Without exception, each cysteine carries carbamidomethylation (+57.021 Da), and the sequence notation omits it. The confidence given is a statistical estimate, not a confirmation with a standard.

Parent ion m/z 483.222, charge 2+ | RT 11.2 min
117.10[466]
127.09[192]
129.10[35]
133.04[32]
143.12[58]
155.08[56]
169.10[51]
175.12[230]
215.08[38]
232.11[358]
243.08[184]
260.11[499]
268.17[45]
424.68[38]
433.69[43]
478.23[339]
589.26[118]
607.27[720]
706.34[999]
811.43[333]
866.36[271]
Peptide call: VCVESTDR (confident, 99%)
Share of listed intensity explained: 71%
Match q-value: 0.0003
Order taken from the database: S5-D7
Peak identities:
117.10[466] = n/a
127.09[192] = n/a
129.10[35] = n/a
133.04[32] = immonium C(cam)
143.12[58] = n/a
155.08[56] = n/a
169.10[51] = n/a
175.12[230] = y1
215.08[38] = n/a
232.11[358] = a2
243.08[184] = n/a
260.11[499] = b2
268.17[45] = n/a
424.68[38] = y7-H2O++
433.69[43] = y7++
478.23[339] = y4
589.26[118] = y5-H2O
607.27[720] = y5
706.34[999] = y6
811.43[333] = n/a
866.36[271] = y7

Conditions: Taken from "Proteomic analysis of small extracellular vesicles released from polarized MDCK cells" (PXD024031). The sample was taken from Canis lupus familiaris. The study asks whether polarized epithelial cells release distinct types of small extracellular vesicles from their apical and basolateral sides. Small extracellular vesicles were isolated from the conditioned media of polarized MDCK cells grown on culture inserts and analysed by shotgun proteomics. Sample conditions: strain: MDCK; material: small extracellular vesicles (100,000 g pellet) from conditioned medium; medium: culture medium without fetal bovine serum. The protease here was trypsin. MS instrument: Q Exactive.